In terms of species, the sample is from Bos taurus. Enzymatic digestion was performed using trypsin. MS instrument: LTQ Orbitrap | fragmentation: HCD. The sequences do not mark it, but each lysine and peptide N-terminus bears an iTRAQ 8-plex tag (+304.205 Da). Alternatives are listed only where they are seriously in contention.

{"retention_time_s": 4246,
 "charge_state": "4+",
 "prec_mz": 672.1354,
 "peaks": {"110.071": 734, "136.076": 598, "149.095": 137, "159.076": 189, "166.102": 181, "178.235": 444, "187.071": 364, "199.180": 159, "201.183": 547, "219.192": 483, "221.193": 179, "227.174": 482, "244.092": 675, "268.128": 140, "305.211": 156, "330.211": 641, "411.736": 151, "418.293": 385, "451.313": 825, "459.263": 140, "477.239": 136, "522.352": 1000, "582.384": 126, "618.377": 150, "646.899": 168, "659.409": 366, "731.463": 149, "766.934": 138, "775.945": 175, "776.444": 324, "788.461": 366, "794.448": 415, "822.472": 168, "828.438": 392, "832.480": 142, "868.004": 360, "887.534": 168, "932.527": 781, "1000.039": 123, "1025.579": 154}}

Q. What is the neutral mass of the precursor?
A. Taking the proton mass 1.00728 off the m/z and then multiplying by 4 gives 2684.512 Da.

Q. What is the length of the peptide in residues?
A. It has 17 residues.

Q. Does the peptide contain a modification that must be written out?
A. No, none.

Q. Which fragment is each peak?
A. 451.313: y1, 522.352: y2, 659.409: y3, 330.211: y3++, 822.472: y4, 411.736: y4++, 418.293: b1, 618.377: b3, 731.463: b4, 582.384: b5++, 646.899: b6++, 775.945: b10++, 832.480: b11++, 868.004: b12++, 932.527: b13++, 1025.579: y14-H2O++, 766.934: b10-H2O++, 159.076: int. EG-CO, 187.071: int. EG, 244.092: int. EGG, 110.071: imm H, 136.076: imm Y, 305.211: whole tag, 776.444: b10++ isotope

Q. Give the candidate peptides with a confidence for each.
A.
1) LEALKEGGGSLAEYHAK - 99%